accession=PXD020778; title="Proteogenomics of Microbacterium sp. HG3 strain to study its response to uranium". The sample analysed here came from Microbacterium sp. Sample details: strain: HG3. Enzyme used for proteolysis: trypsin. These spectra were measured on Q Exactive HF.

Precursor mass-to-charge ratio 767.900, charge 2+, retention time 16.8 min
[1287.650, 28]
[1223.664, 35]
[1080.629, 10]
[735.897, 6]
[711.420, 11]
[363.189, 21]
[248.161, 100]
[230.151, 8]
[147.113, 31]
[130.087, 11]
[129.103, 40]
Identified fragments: [(129.103, "y1-18"), (130.087, "y1-17"), (147.113, "y1"), (230.151, "y2-18"), (248.161, "y2"), (363.189, "y3"), (711.420, "b6"), (1287.650, "b12")]
Best hit: ALREQLGTGM(ox)VDTK 0.90
Modified residues: oxidation on M10; Formula: C63H111N19O23S; Intensity explained: 83%; Bonds covered: 4 of 13; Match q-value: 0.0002; Observed mass: 1533.785 Da; Order not fixed by the main ion series: A1-L6, G7-V11